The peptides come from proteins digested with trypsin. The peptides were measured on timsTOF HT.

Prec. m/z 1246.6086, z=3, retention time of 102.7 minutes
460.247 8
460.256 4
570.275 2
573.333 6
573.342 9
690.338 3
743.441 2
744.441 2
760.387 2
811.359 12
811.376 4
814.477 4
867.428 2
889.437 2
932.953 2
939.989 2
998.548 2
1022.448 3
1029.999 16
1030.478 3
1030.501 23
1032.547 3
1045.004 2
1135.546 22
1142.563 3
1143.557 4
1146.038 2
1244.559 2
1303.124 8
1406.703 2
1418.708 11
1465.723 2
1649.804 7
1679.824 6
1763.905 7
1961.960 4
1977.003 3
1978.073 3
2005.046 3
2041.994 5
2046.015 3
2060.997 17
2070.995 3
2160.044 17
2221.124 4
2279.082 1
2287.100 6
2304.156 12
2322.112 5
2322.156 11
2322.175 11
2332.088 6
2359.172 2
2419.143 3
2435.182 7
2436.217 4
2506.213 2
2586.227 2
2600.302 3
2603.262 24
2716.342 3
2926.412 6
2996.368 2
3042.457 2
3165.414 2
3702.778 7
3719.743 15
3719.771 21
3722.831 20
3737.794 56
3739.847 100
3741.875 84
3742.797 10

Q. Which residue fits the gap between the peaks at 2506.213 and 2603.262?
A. The two peaks differ by 97.049; this matches proline (P), residue mass 97.053.

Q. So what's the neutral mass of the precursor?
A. 3736.804 Da [(m/z − 1.00728) × 3].

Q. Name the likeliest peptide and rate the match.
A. TYGFLNDPNLPAFQTPPSQGWSTADW(diox)AGIIGDIR (highly likely)

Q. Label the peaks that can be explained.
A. 460.26 y4, 573.33 y5 +I, 743.44 y7 +GI, 814.48 y8 +A, 1032.55 y9 +W(diox), 1406.70 y13, 1649.80 y15 +GW, 889.44 y16 2+ +Q, 932.95 y17 2+ +S, 1961.96 y18 +P, 1030.00 y19 2+ +P, 2160.04 y20 +T, 2435.18 y22 +FQ, 2506.21 y23 +A, 2603.26 y24 +P, 2716.34 y25 +L, 3042.46 y28 +DPN, 811.36 b7, 1022.45 b9 +PN, 1135.55 b10 +L, 1679.82 b15, 2332.09 b21, 2419.14 b22 +S, 3165.41 b29, 2041.99 y19-NH3, 2586.23 y24-NH3, 2071.00 b19-H2O, 3737.79 precursor, 1030.50 y19 2+ isotope

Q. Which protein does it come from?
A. Capsid and scaffold protein (A0A6M4B771, Pseudomonas phage), residues 207 to 240.

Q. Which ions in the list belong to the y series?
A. y4, y5, y7, y8, y9, y13, y15, y16, y17, y18, y19, y20, y22, y23, y24, y25 and y28.

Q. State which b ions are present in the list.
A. b7, b9, b10, b15, b21, b22 and b29.